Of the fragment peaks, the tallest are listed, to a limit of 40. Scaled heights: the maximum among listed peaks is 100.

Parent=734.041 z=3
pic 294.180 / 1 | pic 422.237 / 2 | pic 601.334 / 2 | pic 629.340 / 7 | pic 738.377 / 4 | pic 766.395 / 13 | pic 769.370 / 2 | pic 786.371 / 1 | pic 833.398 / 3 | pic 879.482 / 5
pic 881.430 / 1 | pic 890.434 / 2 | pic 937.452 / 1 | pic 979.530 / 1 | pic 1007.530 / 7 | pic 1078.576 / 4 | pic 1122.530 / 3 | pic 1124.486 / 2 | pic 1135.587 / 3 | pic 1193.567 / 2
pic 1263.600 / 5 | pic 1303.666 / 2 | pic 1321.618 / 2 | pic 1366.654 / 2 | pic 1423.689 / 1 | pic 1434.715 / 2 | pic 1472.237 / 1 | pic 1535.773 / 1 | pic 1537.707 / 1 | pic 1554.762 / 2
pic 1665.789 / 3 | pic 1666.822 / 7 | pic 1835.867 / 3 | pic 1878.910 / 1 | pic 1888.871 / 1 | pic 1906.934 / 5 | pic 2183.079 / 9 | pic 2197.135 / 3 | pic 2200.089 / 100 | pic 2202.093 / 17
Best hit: MREIVHIQAGQCGNQIGAKF (toss-up, 50%); alternatively MREIVHLQAGQCGNQIGAKF (toss-up, 50%)
Observed mass: 2199.101 Da
Matched peaks for the first candidate: 294.180 -> y2 | 422.237 -> y4 | 629.340 -> b5 | 766.395 -> b6 | 769.370 -> b14(2+) | 833.398 -> b15(2+) | 879.482 -> b7 | 881.430 -> b16-NH3(2+) | 937.452 -> y9 | 1007.530 -> b8 | 1078.576 -> b9 | 1122.530 -> y11 | 1135.587 -> b10 | 1193.567 -> y12 | 1321.618 -> y13 | 1366.654 -> b12 | 1423.689 -> b13 | 1434.715 -> y14 | 1537.707 -> b14 | 1554.762 -> y15-NH3 | 1665.789 -> b15 | 1835.867 -> b17 | 1906.934 -> b18 | 2200.089 -> prec

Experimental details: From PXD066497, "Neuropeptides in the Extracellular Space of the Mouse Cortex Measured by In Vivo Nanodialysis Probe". In terms of species, the sample is from Mus musculus. The peptides went into the measurement without being digested by a protease. These spectra were measured on timsTOF Pro.